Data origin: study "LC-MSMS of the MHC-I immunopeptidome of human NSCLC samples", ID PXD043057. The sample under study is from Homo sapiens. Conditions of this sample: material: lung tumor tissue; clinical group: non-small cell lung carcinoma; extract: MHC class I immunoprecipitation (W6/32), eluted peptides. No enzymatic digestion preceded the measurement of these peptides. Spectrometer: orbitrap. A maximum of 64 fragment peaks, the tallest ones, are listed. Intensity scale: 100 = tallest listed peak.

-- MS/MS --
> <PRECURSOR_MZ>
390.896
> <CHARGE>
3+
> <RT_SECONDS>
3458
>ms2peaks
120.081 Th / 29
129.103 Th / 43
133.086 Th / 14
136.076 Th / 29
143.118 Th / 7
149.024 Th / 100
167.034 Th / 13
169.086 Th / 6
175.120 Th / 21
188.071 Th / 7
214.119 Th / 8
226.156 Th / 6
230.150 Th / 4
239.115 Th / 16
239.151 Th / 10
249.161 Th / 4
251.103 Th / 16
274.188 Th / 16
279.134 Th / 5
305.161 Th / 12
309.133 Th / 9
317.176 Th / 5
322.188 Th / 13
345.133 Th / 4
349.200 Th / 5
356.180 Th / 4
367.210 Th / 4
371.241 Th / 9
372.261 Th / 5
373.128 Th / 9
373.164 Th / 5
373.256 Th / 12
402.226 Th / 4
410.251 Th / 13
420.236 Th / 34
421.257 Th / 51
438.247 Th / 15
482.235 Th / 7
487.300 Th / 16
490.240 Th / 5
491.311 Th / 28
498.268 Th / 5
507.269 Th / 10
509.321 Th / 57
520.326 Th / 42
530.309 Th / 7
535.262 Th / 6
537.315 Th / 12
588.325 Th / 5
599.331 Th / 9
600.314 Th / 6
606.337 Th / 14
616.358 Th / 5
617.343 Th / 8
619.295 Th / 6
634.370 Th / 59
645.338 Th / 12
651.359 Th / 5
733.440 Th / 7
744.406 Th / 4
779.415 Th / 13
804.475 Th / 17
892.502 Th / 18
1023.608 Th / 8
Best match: HTKAVNVVRF (very strong, 99%)
Elemental formula: C53H87N17O13 | Calculated mass: 1169.6669 Da | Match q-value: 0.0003 | Source protein: Chromatin assembly factor 1 subunit B (CHAF1B, Q13112) | Protein positions: 65-74 | Organism: Homo sapiens | Measured neutral mass: 1169.666 Da | Order not fixed by the main ion series: H1-T2, R9-F10
Matched peaks: {"634.370": "y5", "509.321": "a5", "421.257": "y3", "520.326": "y4", "420.236": "b4-H2O", "120.081": "Imm-F", "804.475": "y7", "239.115": "b2", "438.247": "b4", "322.188": "y2", "410.251": "a4", "305.161": "y2-NH3", "537.315": "b5", "617.343": "y5-NH3", "733.440": "y6", "317.176": "b6-H2O++", "349.200": "b3-H2O", "651.359": "b6", "367.210": "b3"}